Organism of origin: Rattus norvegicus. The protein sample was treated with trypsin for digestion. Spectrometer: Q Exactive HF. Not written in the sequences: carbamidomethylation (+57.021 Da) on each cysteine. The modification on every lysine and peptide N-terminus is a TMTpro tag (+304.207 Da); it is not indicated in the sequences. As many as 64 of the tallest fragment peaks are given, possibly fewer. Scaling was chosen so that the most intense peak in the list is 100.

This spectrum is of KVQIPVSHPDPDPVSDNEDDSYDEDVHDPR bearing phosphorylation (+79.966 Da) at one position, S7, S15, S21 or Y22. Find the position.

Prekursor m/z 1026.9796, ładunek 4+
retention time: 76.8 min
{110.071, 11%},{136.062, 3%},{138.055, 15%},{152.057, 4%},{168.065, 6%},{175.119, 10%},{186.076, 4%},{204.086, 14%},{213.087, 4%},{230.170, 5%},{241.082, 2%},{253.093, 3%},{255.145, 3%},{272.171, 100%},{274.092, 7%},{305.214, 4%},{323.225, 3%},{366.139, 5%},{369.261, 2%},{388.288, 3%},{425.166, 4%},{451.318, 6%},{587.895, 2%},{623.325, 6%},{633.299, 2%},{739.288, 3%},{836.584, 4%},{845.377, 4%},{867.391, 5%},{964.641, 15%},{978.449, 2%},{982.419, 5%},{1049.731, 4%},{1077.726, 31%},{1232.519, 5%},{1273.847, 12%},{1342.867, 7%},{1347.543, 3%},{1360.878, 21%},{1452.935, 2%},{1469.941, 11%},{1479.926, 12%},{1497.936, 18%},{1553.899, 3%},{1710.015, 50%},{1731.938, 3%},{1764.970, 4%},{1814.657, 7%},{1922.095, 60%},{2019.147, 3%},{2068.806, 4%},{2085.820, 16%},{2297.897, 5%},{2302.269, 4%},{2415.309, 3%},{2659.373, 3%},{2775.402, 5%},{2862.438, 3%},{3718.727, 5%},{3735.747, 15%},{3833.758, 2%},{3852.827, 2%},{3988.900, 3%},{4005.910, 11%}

It sits on S15: KVQIPVSHPDPDPVS(+79.97)DNEDDSYDEDVHDPR. Supporting ion data: y10 at 1232.519 and y11 at 1347.543. Fit: S15, not S21. Ion evidence (y10 at 1232.519 and y11 at 1347.543) fits S15, not Y22. Localization to S15 is in line with b7 at 1360.878, b10 at 1710.015 and b12 at 1922.095; localization to S7 is not.

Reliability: almost certain
Marked peaks: 110.071 imm H; 175.119 y1; 213.087 internal PD; 253.093 internal HD; 255.145 y2-NH3; 272.171 y2; 305.214 whole tag; 369.261 b1++; 425.166 internal PDPD; 587.895 b5++; 623.325 y5; 633.299 internal PVSHPD; 836.584 b2; 867.391 y7; 964.641 b3; 982.419 y8; 1049.731 a4; 1077.726 b4; 1232.519 y10; 1273.847 b6; 1342.867 b7-H2O; 1347.543 y11; 1360.878 b7; 1469.941 a8; 1479.926 b8-H2O; 1497.936 b8; 1710.015 b10; 1922.095 b12; 2019.147 b13; 2085.820 y18-H3PO4; 2297.897 y20-H3PO4; 2302.269 b16-H3PO4; 2775.402 b20-H3PO4; 2862.438 b21-H3PO4; 3718.727 b27; 3735.747 b28-H3PO4